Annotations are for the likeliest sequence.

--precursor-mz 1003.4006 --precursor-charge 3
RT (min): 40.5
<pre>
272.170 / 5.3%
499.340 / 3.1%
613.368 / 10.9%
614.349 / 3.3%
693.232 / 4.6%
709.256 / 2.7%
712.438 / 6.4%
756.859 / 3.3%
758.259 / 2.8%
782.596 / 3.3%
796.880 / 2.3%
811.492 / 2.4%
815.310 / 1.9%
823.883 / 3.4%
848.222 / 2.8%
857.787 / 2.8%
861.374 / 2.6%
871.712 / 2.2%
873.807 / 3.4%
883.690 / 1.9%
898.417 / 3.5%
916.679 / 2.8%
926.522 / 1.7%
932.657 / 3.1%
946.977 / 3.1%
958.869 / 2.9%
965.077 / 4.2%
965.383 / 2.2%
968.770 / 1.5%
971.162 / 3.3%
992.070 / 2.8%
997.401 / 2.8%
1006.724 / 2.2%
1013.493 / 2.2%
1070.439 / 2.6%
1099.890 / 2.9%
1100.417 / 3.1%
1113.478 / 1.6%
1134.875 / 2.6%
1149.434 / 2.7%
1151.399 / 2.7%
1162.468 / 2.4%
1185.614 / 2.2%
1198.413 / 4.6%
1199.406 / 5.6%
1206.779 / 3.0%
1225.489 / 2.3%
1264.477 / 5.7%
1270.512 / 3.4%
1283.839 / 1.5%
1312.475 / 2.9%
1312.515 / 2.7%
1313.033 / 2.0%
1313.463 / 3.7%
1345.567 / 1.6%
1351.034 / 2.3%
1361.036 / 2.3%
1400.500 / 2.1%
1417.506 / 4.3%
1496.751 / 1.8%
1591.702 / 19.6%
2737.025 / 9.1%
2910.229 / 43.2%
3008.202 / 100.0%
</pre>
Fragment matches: [(3008.202, "prec"), (1591.702, "y14"), (613.368, "y5"), (2737.025, "b26"), (712.438, "y6"), (272.170, "y2"), (1198.413, "b23^2"), (1417.506, "b14"), (1099.890, "b22-98^2"), (1312.475, "b25^2"), (997.401, "prec-18^3"), (709.256, "b14^2"), (1149.434, "b23-98^2"), (811.492, "y7"), (815.310, "b8"), (926.522, "y8")]
First choice: HSTSGTDEGEDGDEPDDGS[Phospho]NDVVDLLPR
Assignment confidence: 0.90
Mods: phosphorylation on S19
Elemental formula: C116H179N34O58P
Calculated monoisotopic mass: 3007.1840 Da
Intensity explained: 51%
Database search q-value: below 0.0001
Source protein: Cytoskeleton-associated protein 5 (CKAP5, Q14008)
Location: 827-854
Precursor neutral mass: 3007.180 Da
Residues whose order the peaks leave open: H1-E8, G9-E14, P15-N20, D24-L25, P27-R28

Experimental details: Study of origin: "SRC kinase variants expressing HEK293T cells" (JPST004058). Taxonomy: Homo sapiens. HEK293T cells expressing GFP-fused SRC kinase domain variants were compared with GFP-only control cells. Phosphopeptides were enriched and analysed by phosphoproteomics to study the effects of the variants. Conditions of this sample: strain: HEK293T; material: cell lysate; extract: TiO2 phosphopeptide enrichment. Digest: trypsin.